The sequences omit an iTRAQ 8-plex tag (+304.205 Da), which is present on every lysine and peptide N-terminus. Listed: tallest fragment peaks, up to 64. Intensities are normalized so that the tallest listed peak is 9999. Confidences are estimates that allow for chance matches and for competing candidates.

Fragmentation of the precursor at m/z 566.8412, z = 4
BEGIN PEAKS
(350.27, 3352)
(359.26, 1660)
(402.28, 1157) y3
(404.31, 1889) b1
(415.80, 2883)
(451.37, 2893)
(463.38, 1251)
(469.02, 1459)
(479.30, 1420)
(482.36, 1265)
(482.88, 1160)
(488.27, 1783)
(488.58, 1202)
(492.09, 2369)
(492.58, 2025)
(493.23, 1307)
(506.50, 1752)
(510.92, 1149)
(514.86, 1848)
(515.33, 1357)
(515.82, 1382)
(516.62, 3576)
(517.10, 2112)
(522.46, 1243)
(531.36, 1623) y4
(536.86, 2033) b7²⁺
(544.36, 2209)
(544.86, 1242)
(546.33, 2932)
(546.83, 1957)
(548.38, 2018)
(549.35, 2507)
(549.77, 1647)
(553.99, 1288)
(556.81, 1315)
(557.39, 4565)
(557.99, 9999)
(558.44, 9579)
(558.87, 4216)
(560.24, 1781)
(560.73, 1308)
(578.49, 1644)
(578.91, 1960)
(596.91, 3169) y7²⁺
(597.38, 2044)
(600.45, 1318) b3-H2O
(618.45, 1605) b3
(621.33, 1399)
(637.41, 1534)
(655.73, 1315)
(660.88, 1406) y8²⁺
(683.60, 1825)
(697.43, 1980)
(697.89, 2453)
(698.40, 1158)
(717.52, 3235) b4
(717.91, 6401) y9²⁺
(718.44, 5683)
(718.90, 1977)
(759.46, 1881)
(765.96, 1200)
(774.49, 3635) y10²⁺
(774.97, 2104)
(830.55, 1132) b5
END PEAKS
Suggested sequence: VLTVINQTQKENLR [0.99]
Error: -5.1 ppm
Share of listed intensity explained: 19%
Bonds covered: 8 of 13
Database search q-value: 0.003
Order not fixed by the main ion series: L2-T3, T8-K10, N12-R14

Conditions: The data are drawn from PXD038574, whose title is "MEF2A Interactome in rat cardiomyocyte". Species sampled: Rattus norvegicus. Recorded for this sample: strain: Sprague Dawley; material: primary neonatal cardiomyocytes; treatment: anti-Flag immunoprecipitation; medium: DMEM/F12 with 10% fetal bovine serum; mixed conditions: 3 Flag-MEF2A transfected and 3 non-transfected control IPs. Proteolytic enzyme: trypsin. The instrument was Orbitrap Fusion, and the fragmentation method was CID. Fragment tolerance: 0.5 m/z.